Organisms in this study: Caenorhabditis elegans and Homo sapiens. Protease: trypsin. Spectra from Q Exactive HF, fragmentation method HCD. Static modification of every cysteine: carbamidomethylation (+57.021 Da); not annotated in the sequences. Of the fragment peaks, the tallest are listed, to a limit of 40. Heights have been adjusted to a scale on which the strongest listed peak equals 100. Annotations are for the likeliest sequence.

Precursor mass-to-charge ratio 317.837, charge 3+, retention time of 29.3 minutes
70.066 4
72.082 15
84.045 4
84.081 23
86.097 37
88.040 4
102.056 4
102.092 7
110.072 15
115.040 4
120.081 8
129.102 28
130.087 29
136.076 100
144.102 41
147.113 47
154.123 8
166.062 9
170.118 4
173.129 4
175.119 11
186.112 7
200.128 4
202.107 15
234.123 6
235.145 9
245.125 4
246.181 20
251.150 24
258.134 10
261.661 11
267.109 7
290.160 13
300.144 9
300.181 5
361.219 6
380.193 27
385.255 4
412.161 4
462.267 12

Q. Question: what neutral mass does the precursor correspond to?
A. 950.489 Da, which is the difference m/z − 1.00728 multiplied by 3.

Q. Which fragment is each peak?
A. imm(V) at 72.082 | imm(E-H2O) at 84.045 | imm(K-NH3) at 84.081 | imm(L/I) at 86.097 | imm(E) at 102.056 | imm(H) at 110.072 | y1-H2O at 129.102 | y1-NH3 at 130.087 | imm(Y) at 136.076 | y1 at 147.113 | y2 at 246.181 | b2 at 251.150 | int HE at 267.109 | b3 at 380.193

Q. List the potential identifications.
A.
1. IHEYYVK [confident, 98%]

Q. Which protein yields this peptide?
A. Arrestin C-terminal-like domain-containing protein (arrd-25, Q17624, Caenorhabditis elegans), residues 138 to 144; it is shared, with other genes numbering 3.